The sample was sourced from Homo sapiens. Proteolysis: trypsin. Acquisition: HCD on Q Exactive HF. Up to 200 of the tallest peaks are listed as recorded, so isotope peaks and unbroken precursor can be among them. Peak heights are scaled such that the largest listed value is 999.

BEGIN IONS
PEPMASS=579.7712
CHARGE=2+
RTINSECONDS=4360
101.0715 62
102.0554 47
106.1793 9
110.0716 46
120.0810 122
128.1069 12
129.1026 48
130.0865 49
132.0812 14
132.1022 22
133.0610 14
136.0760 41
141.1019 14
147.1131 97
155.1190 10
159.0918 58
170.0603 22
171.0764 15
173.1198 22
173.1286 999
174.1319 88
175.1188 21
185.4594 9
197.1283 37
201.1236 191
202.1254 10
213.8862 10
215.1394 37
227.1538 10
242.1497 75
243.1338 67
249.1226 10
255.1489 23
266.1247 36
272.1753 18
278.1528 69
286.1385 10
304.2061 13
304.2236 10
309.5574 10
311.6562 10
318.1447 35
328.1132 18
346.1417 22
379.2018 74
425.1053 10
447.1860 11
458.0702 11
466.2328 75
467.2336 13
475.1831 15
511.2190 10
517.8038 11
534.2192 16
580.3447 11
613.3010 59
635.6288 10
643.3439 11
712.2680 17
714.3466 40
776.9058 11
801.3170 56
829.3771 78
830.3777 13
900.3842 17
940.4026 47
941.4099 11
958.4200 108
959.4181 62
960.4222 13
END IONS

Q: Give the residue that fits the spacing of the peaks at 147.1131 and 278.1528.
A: Difference 131.0397, in line with methionine (M) (residue mass 131.0405).

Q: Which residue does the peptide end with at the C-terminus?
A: Lysine [K].

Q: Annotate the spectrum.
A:
102.0554  immonium E
120.0810  immonium F
129.1026  y1-H2O
130.0865  y1-NH3
147.1131  y1
173.1286  a2
174.1319  a2 isotope
201.1236  b2
202.1254  b2 isotope
215.1394  internal-LE-CO
243.1338  internal-LE
249.1226  internal-TF
278.1528  y2
379.2018  y3
466.2328  y4
467.2336  y4 isotope
613.3010  y5
714.3466  y6
829.3771  y7
830.3777  y7 isotope
940.4026  y8-H2O
941.4099  y8-H2O isotope
958.4200  y8
959.4181  y8 isotope
960.4222  y8 2nd isotope

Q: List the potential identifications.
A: SLEDTFSTMK
Probability correct: 99%

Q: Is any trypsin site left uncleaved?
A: No, none.

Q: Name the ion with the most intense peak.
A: The signal at m/z 173.1286 is annotated a2: the first 2 residues (SL), charge 1+, minus CO.